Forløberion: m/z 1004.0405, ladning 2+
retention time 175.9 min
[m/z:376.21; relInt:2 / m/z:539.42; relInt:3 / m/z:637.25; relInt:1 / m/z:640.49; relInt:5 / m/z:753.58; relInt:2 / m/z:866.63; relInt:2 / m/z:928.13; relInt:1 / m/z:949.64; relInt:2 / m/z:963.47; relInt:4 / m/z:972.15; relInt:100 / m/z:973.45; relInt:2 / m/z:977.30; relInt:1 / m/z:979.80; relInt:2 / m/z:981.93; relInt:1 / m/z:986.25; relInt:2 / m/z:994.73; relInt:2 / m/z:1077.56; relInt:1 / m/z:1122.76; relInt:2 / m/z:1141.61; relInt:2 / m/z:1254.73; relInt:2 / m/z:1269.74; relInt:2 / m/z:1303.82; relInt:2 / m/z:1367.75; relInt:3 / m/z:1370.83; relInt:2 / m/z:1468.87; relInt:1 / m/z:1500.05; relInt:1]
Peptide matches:
1) (tmt)-M(ox)METFQQLITYK(tmt) - 0.65
2) (tmt)-MM(ox)ETFQQLITYK(tmt) - 0.30
From protein: Ubiquitin-protein ligase E3A (UBE3A, Q05086)
Explained peaks for the leading candidate: 539.42 -> y2, 640.49 -> y3, 753.58 -> y4, 866.63 -> y5, 994.73 -> y6, 1141.61 -> b7, 1254.73 -> b8, 1367.75 -> b9

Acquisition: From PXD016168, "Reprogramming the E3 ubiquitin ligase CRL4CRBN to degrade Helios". Source organism: Homo sapiens. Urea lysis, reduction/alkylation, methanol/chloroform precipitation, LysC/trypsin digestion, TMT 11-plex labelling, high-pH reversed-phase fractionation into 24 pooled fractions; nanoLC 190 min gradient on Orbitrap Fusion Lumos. Conditions of this sample: run type: fraction series; strain: Jurkat; material: cells; health: T-cell acute lymphoblastic leukemia cell line; time: 4 hours; tmt channels: vehicle (DMSO) x3, ALV1 1 µM, ALV2 1 µM; fraction: 11. The peptides result from digestion with trypsin. MS/MS on Orbitrap Fusion Lumos, fragmentation by CID. Fragment tolerance: 0.5 m/z.